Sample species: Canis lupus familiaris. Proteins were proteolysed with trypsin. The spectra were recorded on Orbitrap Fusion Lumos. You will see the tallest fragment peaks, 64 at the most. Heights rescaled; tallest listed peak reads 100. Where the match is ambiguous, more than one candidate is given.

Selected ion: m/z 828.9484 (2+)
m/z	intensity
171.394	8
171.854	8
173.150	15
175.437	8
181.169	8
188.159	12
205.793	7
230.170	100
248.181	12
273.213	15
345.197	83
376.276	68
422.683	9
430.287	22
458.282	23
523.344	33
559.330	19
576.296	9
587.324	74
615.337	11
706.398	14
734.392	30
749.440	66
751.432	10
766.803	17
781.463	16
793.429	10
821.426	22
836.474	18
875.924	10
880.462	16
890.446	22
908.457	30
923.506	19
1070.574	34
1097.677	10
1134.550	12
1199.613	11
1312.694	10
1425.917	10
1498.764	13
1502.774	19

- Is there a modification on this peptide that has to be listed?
  Yes. On the peptide: a TMT 6/10/11-plex tag on the N-terminus and a TMT 6/10/11-plex tag on K10.

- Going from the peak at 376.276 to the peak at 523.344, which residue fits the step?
  The separation is 147.068, consistent with phenylalanine (F) at residue mass 147.068.

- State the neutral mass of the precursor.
  That works out to 1655.882 Da: (m/z − 1.00728) × 2.

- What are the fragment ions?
  y1 +K(+229.16)	376.276
y2 +F	523.344
y4 +PE	749.440
y5 +S	836.474
y6 +S	923.506
y7 +F	1070.574
y8 +E	1199.613
y9 +I	1312.694
b1 +(+229.16)-D	345.197
b2 +I	458.282
b3 +E	587.324
b4 +F	734.392
b5 +S	821.426
b6 +S	908.457
b8 +PE	1134.550
b6-H2O	890.446
a2	430.287
a3	559.330
a4	706.398
a5	793.429
a6	880.462
intact tag	230.170

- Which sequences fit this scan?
  (+229.16)-DIEFSSPEFK(+229.16)
Confidence: 0.99

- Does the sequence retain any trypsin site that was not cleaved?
  No site was missed.